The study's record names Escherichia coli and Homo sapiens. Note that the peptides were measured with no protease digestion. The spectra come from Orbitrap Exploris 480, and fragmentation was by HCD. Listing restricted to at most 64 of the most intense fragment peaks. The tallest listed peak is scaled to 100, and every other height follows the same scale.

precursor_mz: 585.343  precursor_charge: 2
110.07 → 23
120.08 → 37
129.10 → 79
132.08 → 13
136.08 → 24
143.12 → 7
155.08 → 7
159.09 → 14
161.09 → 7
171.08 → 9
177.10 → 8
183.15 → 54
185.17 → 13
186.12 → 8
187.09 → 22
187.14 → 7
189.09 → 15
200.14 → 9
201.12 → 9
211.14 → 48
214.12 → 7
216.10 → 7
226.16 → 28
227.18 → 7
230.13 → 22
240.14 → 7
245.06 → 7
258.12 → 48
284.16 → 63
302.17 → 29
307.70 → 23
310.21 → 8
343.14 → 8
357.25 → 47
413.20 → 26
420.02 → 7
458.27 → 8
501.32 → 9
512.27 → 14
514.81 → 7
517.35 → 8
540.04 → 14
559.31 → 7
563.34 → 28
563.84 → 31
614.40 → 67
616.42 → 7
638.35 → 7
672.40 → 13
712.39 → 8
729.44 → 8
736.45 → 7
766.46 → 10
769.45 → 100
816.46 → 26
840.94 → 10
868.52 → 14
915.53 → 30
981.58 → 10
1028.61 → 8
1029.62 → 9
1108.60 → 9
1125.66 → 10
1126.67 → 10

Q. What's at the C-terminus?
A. Leucine or isoleucine [L/I].

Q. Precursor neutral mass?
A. 1168.671 Da, found by subtracting 1.00728 from the m/z and multiplying the difference by 2.

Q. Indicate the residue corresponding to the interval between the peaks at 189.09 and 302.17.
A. The gap comes to 113.08. The residue that fits is leucine or isoleucine (L/I), residue mass 113.08.

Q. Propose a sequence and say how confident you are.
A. TSLVPLSDPKL, almost certain, 99%

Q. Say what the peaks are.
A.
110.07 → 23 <?>
120.08 → 37 <?>
129.10 → 79 <?>
132.08 → 13 <?>
136.08 → 24 <?>
143.12 → 7 <?>
155.08 → 7 <?>
159.09 → 14 <?>
161.09 → 7 <a2+>
171.08 → 9 <b2-H2O+>
177.10 → 8 <?>
183.15 → 54 <?>
185.17 → 13 <?>
186.12 → 8 <?>
187.09 → 22 <?>
187.14 → 7 <?>
189.09 → 15 <b2+>
200.14 → 9 <?>
201.12 → 9 <?>
211.14 → 48 <?>
214.12 → 7 <?>
216.10 → 7 <?>
226.16 → 28 <?>
227.18 → 7 <?>
230.13 → 22 <?>
240.14 → 7 <?>
245.06 → 7 <?>
258.12 → 48 <?>
284.16 → 63 <b3-H2O+>
302.17 → 29 <b3+>
307.70 → 23 <?>
310.21 → 8 <int LVP>
343.14 → 8 <?>
357.25 → 47 <y3+>
413.20 → 26 <int PLSD>
420.02 → 7 <?>
458.27 → 8 <?>
501.32 → 9 <?>
512.27 → 14 <?>
514.81 → 7 <?>
517.35 → 8 <?>
540.04 → 14 <?>
559.31 → 7 <y5+>
563.34 → 28 <?>
563.84 → 31 <?>
614.40 → 67 <?>
616.42 → 7 <?>
638.35 → 7 <int PLSDPK>
672.40 → 13 <y6+>
712.39 → 8 <?>
729.44 → 8 <?>
736.45 → 7 <?>
766.46 → 10 <?>
769.45 → 100 <y7+>
816.46 → 26 <?>
840.94 → 10 <?>
868.52 → 14 <y8+>
915.53 → 30 <?>
981.58 → 10 <?>
1028.61 → 8 <?>
1029.62 → 9 <?>
1108.60 → 9 <?>
1125.66 → 10 <?>
1126.67 → 10 <?>

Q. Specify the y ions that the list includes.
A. y3, y5, y6, y7 and y8.

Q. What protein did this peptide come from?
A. Galactokinase (GALK1, P51570, Homo sapiens), residues 208 to 218.

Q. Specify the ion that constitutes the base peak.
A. What appears at m/z 769.45 is y7+, namely the last 7 residues (PLSDPKL), charge 1+.